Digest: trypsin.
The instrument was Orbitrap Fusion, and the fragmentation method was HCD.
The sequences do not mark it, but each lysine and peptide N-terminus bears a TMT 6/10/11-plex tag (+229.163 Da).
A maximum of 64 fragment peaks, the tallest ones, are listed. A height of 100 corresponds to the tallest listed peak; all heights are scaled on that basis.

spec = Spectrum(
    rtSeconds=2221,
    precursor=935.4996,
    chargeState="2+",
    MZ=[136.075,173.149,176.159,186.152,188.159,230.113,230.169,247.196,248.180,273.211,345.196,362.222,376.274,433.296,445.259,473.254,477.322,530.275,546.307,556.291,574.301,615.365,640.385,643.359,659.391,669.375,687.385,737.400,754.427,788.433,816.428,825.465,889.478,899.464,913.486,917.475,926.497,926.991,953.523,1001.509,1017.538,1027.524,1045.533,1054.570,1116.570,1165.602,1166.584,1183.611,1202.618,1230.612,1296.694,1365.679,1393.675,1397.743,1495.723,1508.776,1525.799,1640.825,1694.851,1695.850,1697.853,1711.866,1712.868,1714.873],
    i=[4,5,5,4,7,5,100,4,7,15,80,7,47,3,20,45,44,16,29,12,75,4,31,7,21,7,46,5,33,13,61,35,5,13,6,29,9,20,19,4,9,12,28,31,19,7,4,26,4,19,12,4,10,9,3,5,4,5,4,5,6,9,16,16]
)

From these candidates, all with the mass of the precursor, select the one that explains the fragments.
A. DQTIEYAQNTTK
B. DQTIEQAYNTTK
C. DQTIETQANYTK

Select C (DQTIETQANYTK). How many b and y ions match? 13 for A, 14 for B and 21 for C.

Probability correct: 99%
Identified fragments:
376.274  y1
477.322  y2
640.385  y3
754.427  y4
825.465  y5
953.523  y6
1054.570  y7
1183.611  y8
1296.694  y9
1397.743  y10
1525.799  y11
345.196  b1
473.254  b2
574.301  b3
687.385  b4
816.428  b5
917.475  b6
1045.533  b7
1116.570  b8
1230.612  b9
1393.675  b10
737.400  y4-NH3
1165.602  y8-H2O
1166.584  y8-NH3
1508.776  y11-NH3
556.291  b3-H2O
669.375  b4-H2O
899.464  b6-H2O
1027.524  b7-H2O
445.259  a2
546.307  a3
659.391  a4
788.433  a5
889.478  a6
1017.538  a7
1202.618  a9
1365.679  a10
926.497  precursor-H2O²⁺
926.991  precursor-NH3²⁺
230.113  internal QT
136.075  imm Y
230.169  cleaved tag